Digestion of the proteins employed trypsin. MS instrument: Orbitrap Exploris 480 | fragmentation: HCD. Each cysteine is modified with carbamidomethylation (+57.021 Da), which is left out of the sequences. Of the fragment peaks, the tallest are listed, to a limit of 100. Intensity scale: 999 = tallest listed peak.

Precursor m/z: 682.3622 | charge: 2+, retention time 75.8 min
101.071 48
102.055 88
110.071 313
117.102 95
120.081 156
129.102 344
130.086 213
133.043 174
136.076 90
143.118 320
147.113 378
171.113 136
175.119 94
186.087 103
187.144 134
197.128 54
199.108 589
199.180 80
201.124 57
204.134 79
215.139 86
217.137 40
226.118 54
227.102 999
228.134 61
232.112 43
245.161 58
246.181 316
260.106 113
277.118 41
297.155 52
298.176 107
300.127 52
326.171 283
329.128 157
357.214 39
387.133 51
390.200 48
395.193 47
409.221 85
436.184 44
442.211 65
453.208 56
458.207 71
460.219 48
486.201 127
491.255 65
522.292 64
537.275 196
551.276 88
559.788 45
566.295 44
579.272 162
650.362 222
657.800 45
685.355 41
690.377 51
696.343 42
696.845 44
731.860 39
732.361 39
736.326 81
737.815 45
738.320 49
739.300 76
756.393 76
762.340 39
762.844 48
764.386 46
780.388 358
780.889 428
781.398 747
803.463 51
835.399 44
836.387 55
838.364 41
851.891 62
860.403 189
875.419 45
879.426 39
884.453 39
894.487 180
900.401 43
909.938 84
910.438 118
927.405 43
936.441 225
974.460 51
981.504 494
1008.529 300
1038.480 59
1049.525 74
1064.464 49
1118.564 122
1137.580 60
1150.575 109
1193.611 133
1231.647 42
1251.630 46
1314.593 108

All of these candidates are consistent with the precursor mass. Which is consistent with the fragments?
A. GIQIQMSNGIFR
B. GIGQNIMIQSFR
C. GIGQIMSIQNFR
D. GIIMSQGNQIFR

B fits best. b and y ions with a match: 3 for A, 10 for B, 5 for C and 3 for D.

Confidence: very strong
Ions assigned:
781.398 y6
143.118 a2
1008.529 y8
650.362 y5
537.275 y4
894.487 y7
120.081 immonium F
171.113 b2
1193.611 y10
175.119 y1
409.221 y3
228.134 b3
453.208 b5-NH3
101.071 immonium Q
460.219 MIQS internal
559.788 y9-H2O²⁺
566.295 b6-NH3
696.343 b7-H2O
Apparently also in the isolation window: ITTLGDNLFGEGK (2+), giving y1 147.113, y2 204.134, b2 215.139, y4 390.200, y8 879.426, y9 936.441, y10 1049.525, y11 1150.575